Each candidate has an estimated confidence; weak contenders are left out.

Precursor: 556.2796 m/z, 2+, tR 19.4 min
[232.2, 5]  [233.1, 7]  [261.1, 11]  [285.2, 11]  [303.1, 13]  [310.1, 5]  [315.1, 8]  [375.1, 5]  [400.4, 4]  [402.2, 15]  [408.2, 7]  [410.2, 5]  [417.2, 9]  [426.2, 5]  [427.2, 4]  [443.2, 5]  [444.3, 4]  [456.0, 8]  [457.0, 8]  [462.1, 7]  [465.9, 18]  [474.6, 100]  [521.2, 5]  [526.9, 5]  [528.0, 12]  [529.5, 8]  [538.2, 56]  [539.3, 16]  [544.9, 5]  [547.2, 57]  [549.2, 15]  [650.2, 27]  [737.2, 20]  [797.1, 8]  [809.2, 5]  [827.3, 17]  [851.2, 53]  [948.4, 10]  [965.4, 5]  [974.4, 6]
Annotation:
232.2: y2+
233.1: a2+
261.1: b2+
285.2: y3-H2O+
303.1: y3+
375.1: b3+
402.2: y4+
417.2: y8-H2O++
426.2: y8++
462.1: b4+
465.9: y9-H2O++
474.6: y9++
547.2: precursor-H2O++
549.2: y5+
650.2: y6+
809.2: b7+
851.2: y8+
948.4: y9+
Likeliest peptide: YPNSTFVAGR
Estimated confidence: 0.99
PTMs: none; Intensity explained: 63%; Bonds covered: 8 of 9; Measured neutral mass: 1110.545 Da

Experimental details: Digestion: trypsin. Instrument and fragmentation method: Orbitrap Fusion Lumos, CID. The fragment scans are low resolution (about ±0.5 m/z).